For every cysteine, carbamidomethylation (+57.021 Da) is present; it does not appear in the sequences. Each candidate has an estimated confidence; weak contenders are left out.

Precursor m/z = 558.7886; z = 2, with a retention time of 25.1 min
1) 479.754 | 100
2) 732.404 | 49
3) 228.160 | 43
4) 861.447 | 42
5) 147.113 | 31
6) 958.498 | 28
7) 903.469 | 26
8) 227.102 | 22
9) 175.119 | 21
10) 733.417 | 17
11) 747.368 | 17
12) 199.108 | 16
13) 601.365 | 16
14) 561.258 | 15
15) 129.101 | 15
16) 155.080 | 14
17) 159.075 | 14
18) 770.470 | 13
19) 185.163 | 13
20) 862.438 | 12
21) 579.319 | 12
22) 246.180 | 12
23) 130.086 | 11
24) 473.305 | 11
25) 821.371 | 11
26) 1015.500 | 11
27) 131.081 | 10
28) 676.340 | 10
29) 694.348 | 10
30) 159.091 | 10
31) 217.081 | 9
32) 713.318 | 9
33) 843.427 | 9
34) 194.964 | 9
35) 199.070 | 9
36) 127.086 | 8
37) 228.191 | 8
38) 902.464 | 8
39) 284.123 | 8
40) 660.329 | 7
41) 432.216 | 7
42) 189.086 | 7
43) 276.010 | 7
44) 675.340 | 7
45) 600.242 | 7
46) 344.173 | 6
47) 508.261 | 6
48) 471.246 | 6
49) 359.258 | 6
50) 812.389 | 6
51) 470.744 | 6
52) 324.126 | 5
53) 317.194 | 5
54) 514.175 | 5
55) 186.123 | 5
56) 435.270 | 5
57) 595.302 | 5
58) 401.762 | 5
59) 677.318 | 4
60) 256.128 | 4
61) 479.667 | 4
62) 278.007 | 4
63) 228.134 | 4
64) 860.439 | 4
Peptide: TGPEMQNIVK, probability 99%
Formula: C47H81N13O16S
Monoisotopic mass: 1115.5645 Da
Matched intensity: 54%
Backbone bonds with an ion: 9 of 9
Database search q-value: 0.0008
Organism: Equus caballus
Order not shown by the fragments: none
What each peak is:
| m/z | ion |
|---|---|
| 127.086 | GP-28 internal |
| 129.101 | y1-18 |
| 130.086 | y1-17 |
| 131.081 | a2 |
| 147.113 | y1 |
| 155.080 | GP internal |
| 159.075 | b2 |
| 199.108 | PE-28 internal |
| 227.102 | PE internal |
| 228.134 | a3 |
| 246.180 | y2 |
| 256.128 | b3 |
| 284.123 | GPE internal |
| 359.258 | y3 |
| 470.744 | y8-18^2+ |
| 471.246 | y8-17^2+ |
| 473.305 | y4 |
| 479.754 | y8^2+ |
| 508.261 | y9^2+ |
| 600.242 | PEMQN internal |
| 601.365 | y5 |
| 732.404 | y6 |
| 843.427 | y7-18 |
| 861.447 | y7 |
| 958.498 | y8 |

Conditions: Organism: Equus caballus. Conditions of this sample: material: spermatozoa (semen pellet). Cleaved with trypsin. The measurements used Q Exactive HF as the mass spectrometer and HCD for fragmentation.